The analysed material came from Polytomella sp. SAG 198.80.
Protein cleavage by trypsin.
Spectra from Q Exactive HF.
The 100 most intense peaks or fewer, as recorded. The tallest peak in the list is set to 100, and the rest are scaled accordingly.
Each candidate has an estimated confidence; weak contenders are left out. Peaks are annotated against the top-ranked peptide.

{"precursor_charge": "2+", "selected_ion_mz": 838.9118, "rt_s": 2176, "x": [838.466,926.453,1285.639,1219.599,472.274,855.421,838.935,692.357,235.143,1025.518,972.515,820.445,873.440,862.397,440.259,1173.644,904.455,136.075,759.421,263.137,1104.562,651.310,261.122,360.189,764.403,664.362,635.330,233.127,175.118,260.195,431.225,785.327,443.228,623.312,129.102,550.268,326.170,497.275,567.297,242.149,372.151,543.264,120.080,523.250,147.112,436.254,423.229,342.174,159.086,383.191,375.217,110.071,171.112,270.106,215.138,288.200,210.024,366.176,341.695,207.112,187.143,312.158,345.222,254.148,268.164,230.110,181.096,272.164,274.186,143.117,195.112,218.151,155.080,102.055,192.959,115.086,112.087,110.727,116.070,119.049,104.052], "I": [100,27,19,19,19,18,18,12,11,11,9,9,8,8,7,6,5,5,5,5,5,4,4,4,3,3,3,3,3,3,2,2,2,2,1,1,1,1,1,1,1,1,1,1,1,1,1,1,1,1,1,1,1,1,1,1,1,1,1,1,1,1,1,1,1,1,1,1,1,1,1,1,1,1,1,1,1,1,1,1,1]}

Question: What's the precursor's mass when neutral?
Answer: That works out to 1675.809 Da: (m/z − 1.00728) × 2.

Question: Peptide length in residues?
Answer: Its length is 14 residues.

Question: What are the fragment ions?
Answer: y1 at 147.112; y2 at 260.195; y3 at 375.217; y4 at 472.274; y5 at 635.330; y6 at 692.357; y7 at 855.421; y8 at 926.453; y9 at 1025.518; y11 at 1285.639; b2 at 263.137; y1-H2O at 129.102; a2 at 235.143; int VA-CO at 143.117; int VA at 171.112; int PY-CO at 233.127; int PY at 261.122; int VEP at 326.170; int PYV at 360.189; int PYVA at 431.225; int PYVAYG at 651.310; immonium E at 102.055; immonium Y at 136.075

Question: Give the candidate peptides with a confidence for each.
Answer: YVEPYVAYGYPN(deam)LK
Certainty: very strong, 98%

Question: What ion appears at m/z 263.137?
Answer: m/z 263.137: b2, the first 2 residues (YV), charge 1+.

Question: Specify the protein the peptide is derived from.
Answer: 60S ribosomal protein L7 (PPAR00522_LOCUS6996, A0A7S0YHE6, Polytomella parva), residues 126 to 139.